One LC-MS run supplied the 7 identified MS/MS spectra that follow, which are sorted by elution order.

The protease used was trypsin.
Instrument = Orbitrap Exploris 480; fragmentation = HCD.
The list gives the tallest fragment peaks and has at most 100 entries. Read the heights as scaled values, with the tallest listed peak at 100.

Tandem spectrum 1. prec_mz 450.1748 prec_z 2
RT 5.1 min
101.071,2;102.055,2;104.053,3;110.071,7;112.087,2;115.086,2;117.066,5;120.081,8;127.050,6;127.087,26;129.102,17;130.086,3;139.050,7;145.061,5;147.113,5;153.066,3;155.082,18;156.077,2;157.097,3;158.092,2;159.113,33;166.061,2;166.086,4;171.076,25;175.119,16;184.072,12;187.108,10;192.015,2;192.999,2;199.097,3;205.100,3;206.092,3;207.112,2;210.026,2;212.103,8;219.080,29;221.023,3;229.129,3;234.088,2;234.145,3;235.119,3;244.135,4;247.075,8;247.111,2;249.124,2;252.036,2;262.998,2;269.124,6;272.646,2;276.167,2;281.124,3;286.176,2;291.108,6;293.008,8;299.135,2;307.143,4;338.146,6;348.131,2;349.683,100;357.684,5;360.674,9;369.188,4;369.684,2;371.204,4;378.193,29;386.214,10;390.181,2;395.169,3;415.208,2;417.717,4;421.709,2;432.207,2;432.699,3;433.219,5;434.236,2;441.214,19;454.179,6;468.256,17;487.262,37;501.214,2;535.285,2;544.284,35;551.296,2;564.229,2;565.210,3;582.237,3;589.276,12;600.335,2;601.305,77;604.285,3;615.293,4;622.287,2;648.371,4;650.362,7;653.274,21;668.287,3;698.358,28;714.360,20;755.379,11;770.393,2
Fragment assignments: 101.071 [Imm-Q], 104.053 [Imm-M], 129.102 [y1-H2O], 130.086 [y1-NH3], 147.113 [y1], 219.080 [a2], 247.075 [b2], 307.143 [y2], 390.181 [y3-CH4SO], 454.179 [y3], 564.229 [y4-H2O], 565.210 [y4-NH3], 582.237 [y4], 589.276 [y5-CH4SO], 653.274 [y5]
Best match: DMAQM[+15.9949]C[+57.0215]K (90%)
Modified residues: oxidation on M5 and carbamidomethylation on C6
Mass error: +0.4 ppm
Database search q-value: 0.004

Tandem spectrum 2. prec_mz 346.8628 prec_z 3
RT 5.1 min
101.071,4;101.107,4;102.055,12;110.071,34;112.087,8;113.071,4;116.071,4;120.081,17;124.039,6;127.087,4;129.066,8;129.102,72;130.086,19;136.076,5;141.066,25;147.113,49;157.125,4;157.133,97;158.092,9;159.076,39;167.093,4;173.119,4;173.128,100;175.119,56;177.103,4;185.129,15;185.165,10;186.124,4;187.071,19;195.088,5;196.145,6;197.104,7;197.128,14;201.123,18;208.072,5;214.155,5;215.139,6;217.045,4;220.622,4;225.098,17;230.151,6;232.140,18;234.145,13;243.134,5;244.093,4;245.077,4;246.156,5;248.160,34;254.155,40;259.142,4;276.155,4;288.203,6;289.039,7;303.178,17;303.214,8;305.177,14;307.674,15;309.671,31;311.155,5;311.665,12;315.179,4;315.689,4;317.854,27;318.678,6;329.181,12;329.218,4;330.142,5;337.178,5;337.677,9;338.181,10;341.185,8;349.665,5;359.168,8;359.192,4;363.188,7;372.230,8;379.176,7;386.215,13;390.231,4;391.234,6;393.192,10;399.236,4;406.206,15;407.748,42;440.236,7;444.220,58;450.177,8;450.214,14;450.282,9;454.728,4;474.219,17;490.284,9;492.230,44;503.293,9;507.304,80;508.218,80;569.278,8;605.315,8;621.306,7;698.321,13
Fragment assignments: 101.107 [a1], 102.055 [Imm-E], 110.071 [Imm-H], 112.087 [Imm-R-NH3], 158.092 [y1-NH3], 175.119 [y1], 220.622 [y4 2+], 246.156 [y2], 303.178 [y3], 341.185 [precursor-NH3 3+], 349.665 [y6 2+], 406.206 [y7 2+], 440.236 [y4], 569.278 [y5], 698.321 [y6]
Best match: KVLEEHGAR (90%)
Modified residues: none
Mass error: +4.6 ppm
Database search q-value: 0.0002
Organism: Streptomyces albidoflavus

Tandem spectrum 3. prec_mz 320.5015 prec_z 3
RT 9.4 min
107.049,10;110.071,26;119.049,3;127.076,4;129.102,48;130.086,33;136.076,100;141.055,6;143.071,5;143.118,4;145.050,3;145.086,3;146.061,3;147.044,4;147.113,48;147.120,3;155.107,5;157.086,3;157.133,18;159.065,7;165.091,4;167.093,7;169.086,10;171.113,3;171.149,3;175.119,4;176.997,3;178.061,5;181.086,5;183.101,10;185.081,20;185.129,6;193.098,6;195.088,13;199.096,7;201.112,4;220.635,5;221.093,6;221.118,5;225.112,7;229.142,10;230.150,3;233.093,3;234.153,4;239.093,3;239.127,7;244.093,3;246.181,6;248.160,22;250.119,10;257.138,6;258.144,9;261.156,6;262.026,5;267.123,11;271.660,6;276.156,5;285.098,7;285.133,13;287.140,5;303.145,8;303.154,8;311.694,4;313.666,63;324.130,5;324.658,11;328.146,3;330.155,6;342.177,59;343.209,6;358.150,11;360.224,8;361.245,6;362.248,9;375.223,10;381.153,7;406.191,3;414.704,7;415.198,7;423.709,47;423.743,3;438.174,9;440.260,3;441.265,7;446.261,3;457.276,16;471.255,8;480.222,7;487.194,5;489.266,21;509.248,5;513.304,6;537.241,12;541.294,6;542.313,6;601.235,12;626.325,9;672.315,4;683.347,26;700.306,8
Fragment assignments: 110.071 [Imm-H], 129.102 [y1-H2O], 130.086 [y1-NH3], 136.076 [Imm-Y], 147.113 [y1], 167.093 [internal GH-CO], 193.098 [internal YG-CO], 195.088 [internal GH], 221.093 [internal YG], 244.093 [internal EN], 246.181 [y2], 313.666 [y5 2+], 324.130 [internal GHE], 342.177 [y6 2+], 358.150 [internal YGH], 360.224 [y3], 381.153 [internal HEN], 414.704 [y7-H2O 2+], 415.198 [y7-NH3 2+], 423.709 [y7 2+], 438.174 [internal GHEN], 471.255 [y4-H2O], 480.222 [internal HENV], 487.194 [internal YGHE], 489.266 [y4], 626.325 [y5], 683.347 [y6]
Best match: LYGHENVK (99%)
Modified residues: none
Mass error: -4.7 ppm
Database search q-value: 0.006

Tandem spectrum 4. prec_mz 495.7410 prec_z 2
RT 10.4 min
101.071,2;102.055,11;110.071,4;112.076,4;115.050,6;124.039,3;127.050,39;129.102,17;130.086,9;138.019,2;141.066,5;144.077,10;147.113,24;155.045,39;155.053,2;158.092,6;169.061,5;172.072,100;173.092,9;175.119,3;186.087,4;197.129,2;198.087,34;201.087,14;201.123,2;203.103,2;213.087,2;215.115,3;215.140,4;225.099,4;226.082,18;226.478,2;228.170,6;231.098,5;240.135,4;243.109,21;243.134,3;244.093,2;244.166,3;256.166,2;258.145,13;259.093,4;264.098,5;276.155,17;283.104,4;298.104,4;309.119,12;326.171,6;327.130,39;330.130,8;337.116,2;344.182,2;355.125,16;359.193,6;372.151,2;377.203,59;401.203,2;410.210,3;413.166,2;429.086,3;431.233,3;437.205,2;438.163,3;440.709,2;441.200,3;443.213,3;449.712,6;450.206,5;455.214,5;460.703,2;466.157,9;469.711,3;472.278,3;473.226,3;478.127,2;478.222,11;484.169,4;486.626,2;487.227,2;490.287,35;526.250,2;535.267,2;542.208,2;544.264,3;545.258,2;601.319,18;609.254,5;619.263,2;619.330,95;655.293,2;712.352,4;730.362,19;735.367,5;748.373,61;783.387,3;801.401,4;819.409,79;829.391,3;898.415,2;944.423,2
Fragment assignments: 102.055 [Imm-E], 129.102 [y1-H2O], 130.086 [y1-NH3], 144.077 [a2], 147.113 [y1], 155.045 [b2-NH3], 158.092 [internal NA-CO], 172.072 [b2], 173.092 [internal AE-CO], 186.087 [internal NA], 197.129 [internal IT-H2O], 201.087 [internal AE], 203.103 [internal TE-CO], 213.087 [internal TE-H2O], 215.115 [a3], 215.140 [internal IT], 225.099 [b3-H2O], 226.082 [b3-NH3], 231.098 [internal TE], 243.109 [b3], 243.134 [internal EI], 258.145 [y2-H2O], 259.093 [internal EE], 276.155 [y2], 326.171 [internal EIT-H2O], 330.130 [internal AEE], 344.182 [internal EIT], 355.125 [b4-NH3], 359.193 [y3-H2O], 372.151 [b4], 377.203 [y3], 401.203 [y7-H2O 2+], 410.210 [y7 2+], 443.213 [internal AEEI], 472.278 [y4-H2O], 473.226 [internal EEIT], 484.169 [b5-NH3], 487.227 [precursor-NH3 2+], 490.287 [y4], 601.319 [y5-H2O], 619.330 [y5], 730.362 [y6-H2O], 748.373 [y6], 801.401 [y7-H2O], 819.409 [y7]
Best match: GNAEEITEK (99%)
Modified residues: none
Mass error: +0.9 ppm
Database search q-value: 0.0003

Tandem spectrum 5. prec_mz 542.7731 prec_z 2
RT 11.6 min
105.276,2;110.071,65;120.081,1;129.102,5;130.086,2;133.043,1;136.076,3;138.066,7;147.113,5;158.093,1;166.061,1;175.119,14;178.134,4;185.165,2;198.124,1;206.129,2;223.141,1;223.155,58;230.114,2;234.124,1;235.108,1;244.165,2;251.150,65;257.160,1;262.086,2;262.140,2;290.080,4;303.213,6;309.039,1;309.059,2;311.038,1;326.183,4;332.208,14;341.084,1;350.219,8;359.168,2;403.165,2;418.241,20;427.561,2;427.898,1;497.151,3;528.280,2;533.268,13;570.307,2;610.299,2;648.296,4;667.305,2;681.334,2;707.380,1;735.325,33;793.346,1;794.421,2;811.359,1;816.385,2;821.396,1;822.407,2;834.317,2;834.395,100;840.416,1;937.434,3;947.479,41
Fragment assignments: 110.071 [Imm-H], 158.093 [y1-NH3], 175.119 [y1], 223.155 [a2], 251.150 [b2], 257.160 [y2-NH3], 332.208 [b3-H2O], 350.219 [b3], 418.241 [y4], 533.268 [y5], 648.296 [y6], 667.305 [b6], 735.325 [y7], 793.346 [b8-H2O], 811.359 [b8], 816.385 [y8-H2O], 834.395 [y8], 947.479 [y9]
Best match: HLVSDDGSVR (99%)
Modified residues: none
Mass error: +0.7 ppm
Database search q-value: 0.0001
Organism: Streptomyces albidoflavus

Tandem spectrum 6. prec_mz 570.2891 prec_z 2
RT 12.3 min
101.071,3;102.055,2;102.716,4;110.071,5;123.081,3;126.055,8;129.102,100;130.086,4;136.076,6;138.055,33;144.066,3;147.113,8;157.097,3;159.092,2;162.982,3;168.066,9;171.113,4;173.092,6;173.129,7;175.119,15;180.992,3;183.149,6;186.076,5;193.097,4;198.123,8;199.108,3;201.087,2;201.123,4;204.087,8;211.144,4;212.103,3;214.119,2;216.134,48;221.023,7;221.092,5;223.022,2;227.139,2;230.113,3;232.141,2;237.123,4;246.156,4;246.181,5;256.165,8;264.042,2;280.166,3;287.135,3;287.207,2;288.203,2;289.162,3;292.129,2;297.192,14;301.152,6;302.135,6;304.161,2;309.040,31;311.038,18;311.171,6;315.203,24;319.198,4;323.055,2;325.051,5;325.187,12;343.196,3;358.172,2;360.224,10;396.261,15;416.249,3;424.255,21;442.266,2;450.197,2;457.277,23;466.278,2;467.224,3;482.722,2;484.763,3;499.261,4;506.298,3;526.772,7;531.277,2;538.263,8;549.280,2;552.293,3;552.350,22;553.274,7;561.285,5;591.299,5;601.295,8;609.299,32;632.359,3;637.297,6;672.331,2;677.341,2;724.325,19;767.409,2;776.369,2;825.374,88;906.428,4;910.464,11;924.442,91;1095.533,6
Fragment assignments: 102.055 [Imm-E], 136.076 [Imm-Y], 173.129 [internal VT-CO], 175.119 [y1], 198.123 [b2-H2O], 199.108 [b2-NH3], 201.123 [internal VT], 216.134 [b2], 287.135 [y2-NH3], 287.207 [a3], 297.192 [b3-H2O], 304.161 [y2], 315.203 [b3], 416.249 [b4], 450.197 [y3-NH3], 467.224 [y3], 526.772 [y9 2+], 531.277 [b5], 538.263 [y4], 561.285 [precursor-H2O 2+], 609.299 [y5], 724.325 [y6], 825.374 [y7], 906.428 [y8-H2O], 924.442 [y8]
Best match: SKVTDAAYER (99%)
Modified residues: none
Mass error: +1.6 ppm
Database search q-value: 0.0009
Organism: Streptomyces albidoflavus

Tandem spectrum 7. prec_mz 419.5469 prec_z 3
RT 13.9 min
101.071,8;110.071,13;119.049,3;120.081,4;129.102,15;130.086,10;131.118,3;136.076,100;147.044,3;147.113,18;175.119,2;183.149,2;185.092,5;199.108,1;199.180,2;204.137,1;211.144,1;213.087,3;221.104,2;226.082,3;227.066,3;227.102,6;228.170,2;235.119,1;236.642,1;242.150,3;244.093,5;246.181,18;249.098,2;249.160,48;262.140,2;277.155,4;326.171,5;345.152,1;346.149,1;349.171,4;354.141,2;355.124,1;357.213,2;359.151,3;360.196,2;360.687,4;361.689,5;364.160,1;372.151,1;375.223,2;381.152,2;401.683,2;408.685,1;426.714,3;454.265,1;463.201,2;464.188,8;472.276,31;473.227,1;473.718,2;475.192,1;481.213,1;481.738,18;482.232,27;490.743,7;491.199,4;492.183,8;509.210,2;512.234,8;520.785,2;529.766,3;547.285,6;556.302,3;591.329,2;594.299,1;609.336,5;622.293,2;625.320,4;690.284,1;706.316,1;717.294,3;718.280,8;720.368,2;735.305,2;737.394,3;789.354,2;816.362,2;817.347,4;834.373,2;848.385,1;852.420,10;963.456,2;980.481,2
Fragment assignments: 101.071 [Imm-Q], 110.071 [Imm-H], 129.102 [y1-H2O], 130.086 [y1-NH3], 136.076 [Imm-Y], 147.113 [y1], 199.108 [internal PE-CO], 227.102 [internal PE], 228.170 [y2-H2O], 235.119 [internal HP], 236.642 [y4 2+], 242.150 [internal IQ], 244.093 [internal QD], 246.181 [y2], 249.160 [a2], 277.155 [b2], 326.171 [internal PEV], 346.149 [internal HPE-H2O], 357.213 [y3-H2O], 360.196 [y6-H2O 2+], 360.687 [y6-NH3 2+], 364.160 [internal HPE], 372.151 [internal QDQ], 375.223 [y3], 381.152 [internal DQH], 426.714 [y7 2+], 454.265 [y4-H2O], 472.276 [y4], 481.738 [y8-H2O 2+], 482.232 [y8-NH3 2+], 490.743 [y8 2+], 509.210 [internal QDQH], 547.285 [y9 2+], 591.329 [y5-H2O], 609.336 [y5], 720.368 [y6-NH3], 737.394 [y6], 852.420 [y7], 963.456 [y8-NH3], 980.481 [y8]
Best match: YIQDQHPEVK (99%)
Modified residues: none
Mass error: -0.7 ppm
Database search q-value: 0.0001